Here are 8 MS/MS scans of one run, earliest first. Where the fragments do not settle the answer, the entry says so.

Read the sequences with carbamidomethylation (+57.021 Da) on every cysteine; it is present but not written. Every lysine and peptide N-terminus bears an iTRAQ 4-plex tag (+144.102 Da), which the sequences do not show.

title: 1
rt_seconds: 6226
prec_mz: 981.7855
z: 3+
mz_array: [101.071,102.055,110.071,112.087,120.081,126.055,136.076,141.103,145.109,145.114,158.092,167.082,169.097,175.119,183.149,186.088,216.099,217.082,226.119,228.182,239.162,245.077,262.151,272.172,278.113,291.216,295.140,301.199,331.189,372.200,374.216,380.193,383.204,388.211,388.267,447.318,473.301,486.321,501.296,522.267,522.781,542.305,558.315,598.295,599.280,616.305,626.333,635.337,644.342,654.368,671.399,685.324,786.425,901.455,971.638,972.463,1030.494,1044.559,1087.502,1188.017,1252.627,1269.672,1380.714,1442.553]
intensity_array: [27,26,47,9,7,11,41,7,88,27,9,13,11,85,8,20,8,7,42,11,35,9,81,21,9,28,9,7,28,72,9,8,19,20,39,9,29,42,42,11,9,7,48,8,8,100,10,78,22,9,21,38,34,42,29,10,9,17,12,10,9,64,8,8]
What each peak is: 101.07 immonium Q, 102.06 immonium E, 112.09 immonium R-17, 145.11 whole tag, 158.09 y1-17, 175.12 y1, 186.09 internal-QG, 216.10 internal-SQ, 217.08 internal-ES, 226.12 internal-PQ, 245.08 internal-DE, 262.15 y2, 331.19 b1, 388.21 b2, 473.30 a3, 501.30 b3, 522.78 y8-98^2+, 558.32 b4, 598.30 y5-18, 599.28 y5-17, 616.31 y5, 635.34 y10-98^2+, 671.40 b5, 685.32 y6-98, 786.43 b6, 901.46 b7, 972.46 y17-98^2+, 1030.49 b8, 1044.56 y8-98, 1269.67 y10-98
Sequence: WGLGLDDEGSSQGEPQSKS[+79.9663]PQESR picked at isotope +1
Reliability: 0.95
Chemical formula: C114[13C]6H189N34[15N]2O48P; Stretches of unproven order: G9-S19, P20-E22

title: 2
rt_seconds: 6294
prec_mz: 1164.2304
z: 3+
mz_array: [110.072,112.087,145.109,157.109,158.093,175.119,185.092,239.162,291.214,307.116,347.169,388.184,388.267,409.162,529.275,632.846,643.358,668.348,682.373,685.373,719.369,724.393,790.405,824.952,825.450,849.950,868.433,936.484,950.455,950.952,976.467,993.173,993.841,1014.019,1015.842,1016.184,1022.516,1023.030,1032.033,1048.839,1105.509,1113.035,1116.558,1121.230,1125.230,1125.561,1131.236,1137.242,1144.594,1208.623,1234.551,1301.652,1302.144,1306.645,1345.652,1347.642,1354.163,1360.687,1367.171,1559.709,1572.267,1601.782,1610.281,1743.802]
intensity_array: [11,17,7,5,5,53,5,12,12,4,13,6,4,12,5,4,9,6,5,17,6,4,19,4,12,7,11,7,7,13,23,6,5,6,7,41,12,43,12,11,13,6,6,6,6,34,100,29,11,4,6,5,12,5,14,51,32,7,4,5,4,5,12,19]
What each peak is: 112.09 immonium R-17, 145.11 whole tag, 157.11 y1-18, 158.09 y1-17, 175.12 y1, 185.09 internal-SP, 347.17 b2, 388.18 y3-17, 529.28 b4-98, 632.85 b11-98^2+, 682.37 b12-98^2+, 685.37 b5-98, 719.37 y6, 790.41 y7, 824.95 b14-98^2+, 825.45 b14-98^2+ isotope, 950.46 y17^2+, 950.95 y17^2+ isotope, 976.47 y9, 1023.03 b18-98^2+, 1105.51 y10, 1113.04 y20^2+, 1131.24 precursor-98^3+, 1208.62 b21-98^2+, 1234.55 y11, 1301.65 b23-98^2+, 1302.14 b23-98^2+ isotope, 1347.64 y12, 1354.16 y25^2+, 1559.71 y14, 1572.27 y28^2+, 1743.80 y16
Sequence: SDS[+79.9663]LRPALNSPVERPSPDLEEGEASVQTER picked at isotope +1
Reliability: 0.90
Could also be: S[+79.9663]DSLRPALNSPVERPSPDLEEGEASVQTER picked at isotope +1 (0.05); SDSLRPALNS[+79.9663]PVERPSPDLEEGEASVQTER picked at isotope +1 (0.05)
Too few site-determining ions to place the modification firmly.
Chemical formula: C139[13C]3H234N42[15N]O57P; Stretches of unproven order: S1-D2, S3-R5, P6-S10, P11-E13, P15-S16, P17-D18, G22-E23, S25-E29

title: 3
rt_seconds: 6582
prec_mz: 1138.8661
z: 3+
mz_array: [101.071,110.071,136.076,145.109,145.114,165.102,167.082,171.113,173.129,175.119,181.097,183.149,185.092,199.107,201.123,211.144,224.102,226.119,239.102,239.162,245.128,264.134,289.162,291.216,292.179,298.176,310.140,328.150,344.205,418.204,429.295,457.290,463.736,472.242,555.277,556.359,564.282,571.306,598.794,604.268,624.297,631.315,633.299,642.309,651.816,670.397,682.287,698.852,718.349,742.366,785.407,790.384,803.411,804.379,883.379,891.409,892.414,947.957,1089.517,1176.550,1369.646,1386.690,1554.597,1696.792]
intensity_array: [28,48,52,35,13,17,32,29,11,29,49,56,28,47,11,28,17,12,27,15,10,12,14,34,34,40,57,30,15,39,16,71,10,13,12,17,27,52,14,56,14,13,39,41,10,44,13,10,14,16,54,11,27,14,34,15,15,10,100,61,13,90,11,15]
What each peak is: 145.11 whole tag, 289.16 y2, 298.18 internal-PLS, 310.14 internal-PTE-18, 328.15 internal-PTE, 418.20 y3, 472.24 b8-98^2+, 564.28 b10-98^2+, 571.31 b4-98, 604.27 y5, 785.41 b6-98, 804.38 y7, 883.38 b6, 891.41 y8, 892.41 y8 isotope, 1089.52 y10, 1176.55 y11, 1369.65 y13-17, 1386.69 y13, 1696.79 y16-17
Sequence: RSNS[+79.9663]VDTGPSSSLSTPTEPLSPTSSLGEERN picked at isotope +1
Reliability: 0.40
Could also be: RS[+79.9663]NSVDTGPSSSLSTPTEPLSPTSSLGEERN picked at isotope +1 (0.35); RSNSVDT[+79.9663]GPSSSLSTPTEPLSPTSSLGEERN picked at isotope +1 (0.10)
Too few site-determining ions to place the modification firmly.

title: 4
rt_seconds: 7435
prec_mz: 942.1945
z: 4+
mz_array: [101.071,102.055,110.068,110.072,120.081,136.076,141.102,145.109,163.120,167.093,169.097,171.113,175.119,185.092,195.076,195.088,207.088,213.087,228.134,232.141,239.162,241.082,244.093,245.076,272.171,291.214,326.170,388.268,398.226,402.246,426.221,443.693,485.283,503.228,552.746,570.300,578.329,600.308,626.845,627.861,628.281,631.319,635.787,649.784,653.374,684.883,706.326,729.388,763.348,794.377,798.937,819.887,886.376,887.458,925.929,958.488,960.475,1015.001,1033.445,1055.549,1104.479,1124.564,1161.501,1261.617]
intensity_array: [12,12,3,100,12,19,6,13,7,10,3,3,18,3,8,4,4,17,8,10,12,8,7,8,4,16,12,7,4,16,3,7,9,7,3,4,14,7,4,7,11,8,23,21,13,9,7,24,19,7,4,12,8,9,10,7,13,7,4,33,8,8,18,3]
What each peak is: 101.07 immonium Q, 102.06 immonium E, 110.07 immonium H, 120.08 immonium F, 141.10 internal-PA-28, 145.11 whole tag, 167.09 internal-GH-28, 169.10 internal-PA, 171.11 internal-GL, 175.12 y1, 185.09 internal-PD-28, 195.09 internal-GH, 213.09 internal-PD, 228.13 internal-IN, 232.14 b1, 326.17 internal-LPD, 398.23 a3, 402.25 y4, 426.22 b3, 443.69 b8^2+, 552.75 b10^2+, 628.28 b5, 631.32 y13-98^2+, 649.78 b12^2+, 706.33 b13^2+, 729.39 y7, 763.35 b14^2+, 819.89 b15^2+, 886.38 b8, 887.46 y9, 925.93 b17^2+, 958.49 y10, 960.48 y27^3+, 1015.00 y20-98^2+, 1033.45 b9, 1055.55 y11, 1104.48 b10, 1124.56 y12-98, 1161.50 b11, 1261.62 y13-98
Sequence: SGHSDSNGFAGHINLPDLVQQSHS[+79.9663]PAGTPTEGLGR picked at isotope +1
Reliability: 0.99
Chemical formula: C153[13C]3H243N49[15N]O57P; Stretches of unproven order: G2-H3, S4-D5, S6-G8, P16-D17, L18-S24, G27-T28, P29-E31, G32-G34

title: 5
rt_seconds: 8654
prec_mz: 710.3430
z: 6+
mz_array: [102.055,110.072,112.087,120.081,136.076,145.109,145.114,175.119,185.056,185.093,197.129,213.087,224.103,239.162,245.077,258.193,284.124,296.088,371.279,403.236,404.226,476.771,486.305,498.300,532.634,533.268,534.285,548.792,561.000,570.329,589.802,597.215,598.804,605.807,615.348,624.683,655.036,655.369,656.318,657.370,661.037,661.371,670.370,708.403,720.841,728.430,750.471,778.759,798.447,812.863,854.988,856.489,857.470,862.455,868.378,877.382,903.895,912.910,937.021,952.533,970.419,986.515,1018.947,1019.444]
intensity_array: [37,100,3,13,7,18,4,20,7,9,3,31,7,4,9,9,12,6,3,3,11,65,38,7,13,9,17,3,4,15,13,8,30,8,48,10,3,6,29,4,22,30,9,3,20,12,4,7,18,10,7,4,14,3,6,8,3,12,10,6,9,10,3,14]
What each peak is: 102.06 immonium E, 110.07 immonium H, 112.09 immonium R-17, 120.08 immonium F, 136.08 immonium Y, 145.11 whole tag, 175.12 y1, 185.09 internal-PD-28, 213.09 internal-PD, 245.08 internal-DE, 258.19 b1, 284.12 internal-PDA, 371.28 b2, 403.24 y5^2+, 404.23 y3, 476.77 y6^2+, 486.31 b3, 532.63 b11^3+, 533.27 y4, 534.29 y7^2+, 570.33 b12^3+, 589.80 y8-18^2+, 598.80 y8^2+, 605.81 b9^2+, 615.35 b4, 624.68 b13^3+, 656.32 y9^2+, 670.37 b14^3+, 720.84 y10^2+, 728.43 b5, 778.76 b17^3+, 798.45 b11^2+, 812.86 y12-98^2+, 854.99 b12^2+, 857.47 b6, 877.38 y13-98^2+, 912.91 y14-98^2+, 952.53 y6, 970.42 y15-98^2+, 986.52 b7, 1018.95 y16-98^2+, 1019.44 y16-98^2+ isotope
Sequence: ILDEIEEHSIKIYHLPDAES[+79.9663]DEDEDFKEQTR picked at isotope +1
Reliability: 0.99
Chemical formula: C174[13C]9H284N44[15N]3O67P; Stretches of unproven order: H8-S9, I10-K11, L15-D17, A18-D21, Q29-T30

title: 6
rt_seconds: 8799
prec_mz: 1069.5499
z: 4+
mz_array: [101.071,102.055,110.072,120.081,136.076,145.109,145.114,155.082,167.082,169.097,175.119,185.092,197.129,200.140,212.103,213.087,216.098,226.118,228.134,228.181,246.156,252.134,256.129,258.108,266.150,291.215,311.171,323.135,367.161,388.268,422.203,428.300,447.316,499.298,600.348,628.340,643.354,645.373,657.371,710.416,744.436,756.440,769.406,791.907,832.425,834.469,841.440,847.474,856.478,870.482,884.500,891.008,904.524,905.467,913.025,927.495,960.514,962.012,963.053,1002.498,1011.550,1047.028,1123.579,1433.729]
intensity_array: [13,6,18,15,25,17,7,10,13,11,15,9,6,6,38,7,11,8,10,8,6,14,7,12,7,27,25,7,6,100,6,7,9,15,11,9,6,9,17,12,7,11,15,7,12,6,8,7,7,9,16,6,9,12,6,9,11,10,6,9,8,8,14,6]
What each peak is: 101.07 immonium Q, 102.06 immonium E, 136.08 immonium Y, 145.11 whole tag, 246.16 b1, 291.22 y1, 311.17 internal-PNV, 388.27 y2, 499.30 y3-18, 628.34 y4-17, 643.35 b5-18, 645.37 y4, 744.44 y5, 791.91 b12^2+, 832.43 b7, 841.44 b13^2+, 856.48 b14-98^2+, 905.47 b14^2+, 913.03 b15-98^2+, 960.51 y7, 962.01 b15^2+, 1002.50 b9-98, 1011.55 b16^2+, 1123.58 y8, 1433.73 y11
Sequence: TLSSQGNTS[+79.9663]PLKVQLVYATNIQEPNVYSEVQEPK picked at isotope +1
Reliability: 0.35
Could also be: TLSSQGNTS[+79.9663]PLKVQLVYATN[+0.9840]IQEPNVYSEVQEPK (0.30); TLSSQGNTS[+79.9663]PLKVQLVYATNIQ[+0.9840]EPNVYSEVQEPK (0.10); TLSSQGNTS[+79.9663]PLKVQLVYATNIQEPN[+0.9840]VYSEVQEPK (0.05)
The extra dalton could be deamidation or an isotope peak.

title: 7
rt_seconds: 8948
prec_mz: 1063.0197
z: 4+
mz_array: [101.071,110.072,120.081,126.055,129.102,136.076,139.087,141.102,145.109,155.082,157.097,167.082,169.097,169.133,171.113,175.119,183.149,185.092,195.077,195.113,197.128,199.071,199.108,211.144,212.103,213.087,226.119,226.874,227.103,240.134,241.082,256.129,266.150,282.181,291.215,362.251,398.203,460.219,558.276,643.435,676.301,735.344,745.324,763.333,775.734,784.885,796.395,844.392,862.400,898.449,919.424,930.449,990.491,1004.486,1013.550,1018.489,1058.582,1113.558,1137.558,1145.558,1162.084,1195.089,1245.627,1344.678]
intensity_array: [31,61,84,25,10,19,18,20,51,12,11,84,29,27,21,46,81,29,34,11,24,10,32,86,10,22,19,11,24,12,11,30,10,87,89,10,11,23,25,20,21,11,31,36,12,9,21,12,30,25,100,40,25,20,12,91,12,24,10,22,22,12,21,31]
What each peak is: 101.07 immonium Q, 110.07 immonium H, 120.08 immonium F, 136.08 immonium Y, 145.11 whole tag, 175.12 y1, 256.13 internal-PAS, 282.18 internal-PIA, 676.30 b6, 745.32 b7-18, 763.33 b7, 784.89 y13^2+, 796.40 y21^3+, 844.39 b8-18, 862.40 b8, 898.45 y16-64^2+, 919.42 b9, 930.45 y16^2+, 990.49 a10, 1018.49 b10, 1113.56 y20-64^2+, 1145.56 y20^2+
Sequence: ENSGSGSVGVPIAVPTPS[+79.9663]PPSVFPGHPVQFYSM[+15.9949]NRPASR picked at isotope +2
Reliability: 0.50
Could also be: ENSGSGSVGVPIAVPT[+79.9663]PSPPSVFPGHPVQFYSM[+15.9949]NRPASR picked at isotope +2 (0.35)
Too few site-determining ions to place the modification firmly.

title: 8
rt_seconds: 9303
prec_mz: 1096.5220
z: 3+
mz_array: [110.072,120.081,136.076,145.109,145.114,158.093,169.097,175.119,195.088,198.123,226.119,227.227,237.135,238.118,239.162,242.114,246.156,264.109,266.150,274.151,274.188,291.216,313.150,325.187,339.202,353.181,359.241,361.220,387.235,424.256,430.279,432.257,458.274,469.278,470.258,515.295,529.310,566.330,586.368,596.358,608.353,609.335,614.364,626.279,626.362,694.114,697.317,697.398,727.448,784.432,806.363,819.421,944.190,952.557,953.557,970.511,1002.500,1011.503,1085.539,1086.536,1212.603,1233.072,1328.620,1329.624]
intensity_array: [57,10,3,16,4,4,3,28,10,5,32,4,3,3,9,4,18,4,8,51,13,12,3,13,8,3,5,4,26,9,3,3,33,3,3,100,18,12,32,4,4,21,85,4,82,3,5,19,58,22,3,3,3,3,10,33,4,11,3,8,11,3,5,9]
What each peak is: 110.07 immonium H, 145.11 whole tag, 158.09 y1-17, 169.10 internal-PA, 175.12 y1, 195.09 internal-HG, 198.12 internal-PQ-28, 226.12 internal-PQ, 237.14 internal-VH, 246.16 a1, 266.15 internal-PPA, 274.15 b1, 274.19 y2, 325.19 internal-PQV, 339.20 internal-LPQ, 353.18 internal-PPAS, 359.24 a2, 361.22 y3, 387.24 b2, 430.28 a3, 432.26 y4, 458.27 b3, 515.30 b4, 529.31 y5, 586.37 a5, 596.36 b5-18, 608.35 y6-18, 609.34 y6-17, 614.36 b5, 626.36 y6, 727.45 b6, 952.56 b8, 953.56 b8 isotope
Sequence: ELAGVLPQVHGSWESLNEDWST[+79.9663]PPASVR picked at isotope +2
Reliability: 0.35
Could also be: ELAGVLPQVHGSWESLNEDWS[+79.9663]TPPASVR picked at isotope +2 (0.30); ELAGVLPQVHGSWES[+79.9663]LNEDWSTPPASVR picked at isotope +2 (0.10); ELAGVLPQVHGS[+79.9663]WESLNEDWSTPPASVR picked at isotope +2 (0.05)
Too few site-determining ions to place the modification firmly.

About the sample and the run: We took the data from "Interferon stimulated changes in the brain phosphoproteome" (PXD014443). The sample comes from Mus musculus. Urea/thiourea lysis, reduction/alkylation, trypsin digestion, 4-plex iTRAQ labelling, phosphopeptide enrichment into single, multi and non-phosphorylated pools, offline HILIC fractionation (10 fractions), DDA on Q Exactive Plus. Sample conditions: material: primary astrocytes; extract: singly phosphorylated peptides; fraction: 2. Cleavage enzyme: trypsin.